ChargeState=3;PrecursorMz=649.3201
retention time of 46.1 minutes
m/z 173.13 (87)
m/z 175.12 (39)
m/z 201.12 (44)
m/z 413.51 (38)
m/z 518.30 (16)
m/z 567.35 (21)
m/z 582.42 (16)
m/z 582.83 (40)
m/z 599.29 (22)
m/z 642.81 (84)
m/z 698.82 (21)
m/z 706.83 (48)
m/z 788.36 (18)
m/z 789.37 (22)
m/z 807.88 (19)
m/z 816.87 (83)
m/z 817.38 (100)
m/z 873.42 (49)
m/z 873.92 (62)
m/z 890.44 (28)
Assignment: SLLGYQSGGGSAGEDHVRR
ID confidence: 90%
Mods: none
Chemical formula: C80H128N28O29
Calculated mass: 1944.9402 Da
Precursor mass error: -0.9 ppm
Bonds covered: 8 of 18
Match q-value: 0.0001
From protein: Cytochrome P450 20A1 (Cyp20a1, Q8BKE6)
Protein's organism: Mus musculus
Neutral mass: 1944.938 Da
Residues the ladder does not order: S1-L2, G8-D15, H16-R18
Interpreted peaks: a2 (173.13) | y13++ (642.81) | y16++ (816.87) | y17++ isotope (873.92) | y17++ (873.42) | y14++ (706.83) | b2 (201.12) | y1 (175.12) | y12++ (599.29) | b8-NH3 (789.37) | y4 (567.35) | y16-H2O++ (807.88) | y15++ (788.36)

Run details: This sample is of Mus musculus origin. Sample details: strain: conditionally immortalized mouse podocyte line; material: differentiated podocytes (cultured cells); treatment: dasatinib; dose: 2 µM; time: 1 h treatment; extract: phosphotyrosine immunoprecipitation, in-gel trypsin digest. Peptides were produced with trypsin as the protease. Acquisition was done on Q Exactive.